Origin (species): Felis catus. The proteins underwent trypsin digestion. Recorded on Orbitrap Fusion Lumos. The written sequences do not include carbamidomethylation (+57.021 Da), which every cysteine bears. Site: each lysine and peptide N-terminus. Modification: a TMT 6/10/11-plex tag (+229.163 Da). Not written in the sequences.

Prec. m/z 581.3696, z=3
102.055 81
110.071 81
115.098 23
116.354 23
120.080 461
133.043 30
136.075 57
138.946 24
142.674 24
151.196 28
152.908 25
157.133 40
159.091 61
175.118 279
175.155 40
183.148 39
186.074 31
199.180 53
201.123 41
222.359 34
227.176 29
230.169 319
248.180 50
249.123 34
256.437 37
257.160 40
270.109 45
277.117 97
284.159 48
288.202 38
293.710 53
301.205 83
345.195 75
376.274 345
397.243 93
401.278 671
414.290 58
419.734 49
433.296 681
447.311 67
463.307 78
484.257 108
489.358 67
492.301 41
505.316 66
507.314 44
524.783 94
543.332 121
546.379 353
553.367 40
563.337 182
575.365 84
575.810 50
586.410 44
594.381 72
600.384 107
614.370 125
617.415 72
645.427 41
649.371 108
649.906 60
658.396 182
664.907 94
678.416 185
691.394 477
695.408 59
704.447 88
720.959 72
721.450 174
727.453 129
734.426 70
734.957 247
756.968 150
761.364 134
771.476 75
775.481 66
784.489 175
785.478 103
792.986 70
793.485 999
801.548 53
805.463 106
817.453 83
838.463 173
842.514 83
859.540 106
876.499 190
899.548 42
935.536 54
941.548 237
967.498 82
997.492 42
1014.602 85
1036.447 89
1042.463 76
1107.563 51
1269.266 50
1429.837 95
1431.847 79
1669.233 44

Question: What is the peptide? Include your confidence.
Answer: ALEALVDKGLVR [0.99]

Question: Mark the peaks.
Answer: 401.278 -> y5++; 230.169 -> whole tag; 175.118 -> y1; 734.957 -> b10++; 941.548 -> b7; 678.416 -> b9++; 784.489 -> b11++; 721.450 -> y11++; 727.453 -> b5; 614.370 -> b4; 543.332 -> b3; 600.384 -> y9++; 664.907 -> y10++; 575.365 -> prec-H2O+++; 301.205 -> b1; 102.055 -> immonium E; 775.481 -> b11-H2O++; 649.906 -> b8++; 414.290 -> b2; 801.548 -> y5; 899.548 -> y6-NH3; 257.160 -> y2-NH3
Likely also present: LYVEAAFAGESK (3+), giving 376.274 -> y1; 463.307 -> y2; 649.371 -> y4; 734.426 -> b4; 805.463 -> b5; 876.499 -> b6